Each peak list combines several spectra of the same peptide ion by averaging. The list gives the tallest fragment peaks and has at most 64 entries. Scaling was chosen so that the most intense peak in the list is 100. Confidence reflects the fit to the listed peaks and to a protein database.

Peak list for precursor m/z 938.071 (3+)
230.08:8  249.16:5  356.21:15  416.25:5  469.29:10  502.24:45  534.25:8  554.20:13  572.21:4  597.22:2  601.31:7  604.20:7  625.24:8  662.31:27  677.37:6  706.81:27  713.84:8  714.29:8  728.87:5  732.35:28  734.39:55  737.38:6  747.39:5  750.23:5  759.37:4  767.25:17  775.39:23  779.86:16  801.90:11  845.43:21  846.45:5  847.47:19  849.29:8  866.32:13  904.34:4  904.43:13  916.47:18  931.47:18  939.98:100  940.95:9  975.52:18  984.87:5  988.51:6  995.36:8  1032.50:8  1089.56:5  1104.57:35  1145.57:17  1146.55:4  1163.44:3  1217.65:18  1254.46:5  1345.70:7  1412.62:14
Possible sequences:
1) DNADMGYVEC(+57.02)VPDEETAAIMVPEEK (near certain)
PTMs: carbamidomethylation on C10; Molecular formula: C117H182N28O46S3; Calculated mass: 2811.1925 Da; Share of listed intensity explained: 28%; Bonds covered: 11 of 24
Interpreted peaks:
502.24  y4+
601.31  y5+
732.35  y6+
845.43  y7+
916.47  y8+
779.86  y14++
230.08  b2+
604.20  b6+
767.25  b7+
866.32  b8+
995.36  b9+
1254.46  b11+
750.23  b7-NH3+
849.29  b8-NH3+
572.21  internal PDEET
846.45  y7+ 13C

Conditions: The sample was sourced from Zea mays. Fragmentation was carried out by CID.